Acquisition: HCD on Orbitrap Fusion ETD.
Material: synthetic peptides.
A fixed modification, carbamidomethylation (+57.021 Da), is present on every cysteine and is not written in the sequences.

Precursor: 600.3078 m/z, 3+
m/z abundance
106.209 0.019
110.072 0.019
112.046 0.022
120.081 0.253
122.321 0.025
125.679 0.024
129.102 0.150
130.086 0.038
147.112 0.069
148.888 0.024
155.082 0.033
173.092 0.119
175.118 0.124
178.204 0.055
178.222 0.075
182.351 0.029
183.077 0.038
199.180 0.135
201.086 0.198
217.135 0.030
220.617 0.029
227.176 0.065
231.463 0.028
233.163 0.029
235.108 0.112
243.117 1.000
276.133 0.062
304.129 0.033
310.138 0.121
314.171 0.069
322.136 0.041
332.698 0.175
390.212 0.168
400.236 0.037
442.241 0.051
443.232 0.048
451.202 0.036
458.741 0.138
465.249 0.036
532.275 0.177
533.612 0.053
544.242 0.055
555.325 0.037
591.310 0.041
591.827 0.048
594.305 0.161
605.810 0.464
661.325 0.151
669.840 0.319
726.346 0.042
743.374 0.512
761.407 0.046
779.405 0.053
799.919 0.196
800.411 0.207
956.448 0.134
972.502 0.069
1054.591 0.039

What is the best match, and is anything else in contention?
EALFQFFHN(deam)GRYLR
Probability: 98%

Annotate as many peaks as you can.
175.118: y1
332.698: y5++
390.212: y6++
458.741: y7++
532.275: y8++
605.810: y9++
669.840: y10++
743.374: y11++
799.919: y12++
533.612: y12+++
201.086: b2
314.171: b3
661.325: y10-NH3++
183.077: b2-H2O
443.232: b4-H2O
173.092: a2
594.305: parent-H2O+++
276.133: int. FQ
110.072: immonium H
120.081: immonium F
800.411: y12++ isotope